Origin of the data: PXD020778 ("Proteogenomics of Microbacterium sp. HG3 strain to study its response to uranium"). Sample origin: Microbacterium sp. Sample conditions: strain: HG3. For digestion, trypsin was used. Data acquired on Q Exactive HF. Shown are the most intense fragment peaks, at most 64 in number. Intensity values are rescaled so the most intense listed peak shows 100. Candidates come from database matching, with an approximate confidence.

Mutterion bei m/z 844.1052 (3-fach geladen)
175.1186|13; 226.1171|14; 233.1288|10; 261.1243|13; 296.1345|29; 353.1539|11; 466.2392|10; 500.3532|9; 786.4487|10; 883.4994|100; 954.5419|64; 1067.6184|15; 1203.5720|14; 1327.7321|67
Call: TGHGIGVSVHEEPYIAPGNDLVLR
P(correct): 90%
Mods: none; Calculated mass: 2529.2976 Da; Backbone bonds with an ion: 10 of 23; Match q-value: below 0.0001; Measured neutral mass: 2529.294 Da
Assignments:
y1 175.1186
internal-APG 226.1171
internal-PY-CO 233.1288
internal-PY 261.1243
b3 296.1345
b4 353.1539
b5 466.2392
y4 500.3532
y7 786.4487
y8 883.4994
y9 954.5419
y10 1067.6184
b12 1203.5720
y12 1327.7321